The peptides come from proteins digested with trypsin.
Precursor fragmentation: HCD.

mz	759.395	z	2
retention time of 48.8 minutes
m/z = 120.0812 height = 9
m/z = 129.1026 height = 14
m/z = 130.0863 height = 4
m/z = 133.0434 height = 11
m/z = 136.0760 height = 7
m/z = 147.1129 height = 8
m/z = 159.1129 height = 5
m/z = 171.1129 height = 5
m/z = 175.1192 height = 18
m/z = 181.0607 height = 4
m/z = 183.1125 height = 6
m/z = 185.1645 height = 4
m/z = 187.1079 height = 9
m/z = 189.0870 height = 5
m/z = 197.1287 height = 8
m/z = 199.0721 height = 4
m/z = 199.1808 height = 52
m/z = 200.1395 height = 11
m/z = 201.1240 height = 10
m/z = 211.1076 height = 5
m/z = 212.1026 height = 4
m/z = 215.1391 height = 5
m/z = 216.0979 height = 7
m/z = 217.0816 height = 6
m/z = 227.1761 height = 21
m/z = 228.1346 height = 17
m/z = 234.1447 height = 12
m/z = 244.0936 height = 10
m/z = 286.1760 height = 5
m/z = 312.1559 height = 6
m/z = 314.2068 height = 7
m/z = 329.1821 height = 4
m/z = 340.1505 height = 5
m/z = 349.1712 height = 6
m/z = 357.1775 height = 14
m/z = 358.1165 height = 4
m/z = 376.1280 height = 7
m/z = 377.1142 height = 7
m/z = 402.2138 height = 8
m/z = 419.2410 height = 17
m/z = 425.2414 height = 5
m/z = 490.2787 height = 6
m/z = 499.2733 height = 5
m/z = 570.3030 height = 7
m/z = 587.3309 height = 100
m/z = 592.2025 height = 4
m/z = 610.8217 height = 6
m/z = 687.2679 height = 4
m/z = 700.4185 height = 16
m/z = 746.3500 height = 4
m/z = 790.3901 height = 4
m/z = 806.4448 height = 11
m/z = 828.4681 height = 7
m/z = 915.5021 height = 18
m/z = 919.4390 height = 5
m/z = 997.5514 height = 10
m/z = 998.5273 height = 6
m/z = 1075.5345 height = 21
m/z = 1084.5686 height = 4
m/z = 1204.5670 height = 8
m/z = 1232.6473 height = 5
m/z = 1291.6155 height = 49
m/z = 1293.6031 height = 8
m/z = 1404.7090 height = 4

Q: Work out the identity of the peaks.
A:
175.1192  y(1)
419.2410  y(3)
490.2787  y(4)
587.3309  y(5)
700.4185  y(6)
828.4681  y(7)
915.5021  y(8)
1075.5345  y(9)
1204.5670  y(10)
1291.6155  y(11)
1404.7090  y(12)
227.1761  b(2)
314.2068  b(3)
402.2138  y(3)-NH3
570.3030  y(5)-NH3
425.2414  b(4)-H2O
199.1808  a(2)
183.1125  int LS-H2O
189.0870  int SE-CO
199.0721  int SE-H2O
201.1240  int LS
216.0979  int SQ
217.0816  int SE
329.1821  int SQI
358.1165  int C(cam)SQ-H2O
376.1280  int C(cam)SQ
377.1142  int SEC(cam)
120.0812  imm F
133.0434  imm C(cam)

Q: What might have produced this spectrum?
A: ILSEC(cam)SQIPAPFR (prob. 0.99)

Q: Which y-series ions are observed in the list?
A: y1, y3, y4, y5, y6, y7, y8, y9, y10, y11 and y12.

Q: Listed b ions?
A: b2 and b3.

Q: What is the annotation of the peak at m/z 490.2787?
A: m/z 490.2787 represents y(4), namely the last 4 residues (APFR), charge 1+.

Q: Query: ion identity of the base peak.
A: The peak at m/z 587.3309 is assigned to y(5), which represents the last 5 residues (PAPFR), charge 1+.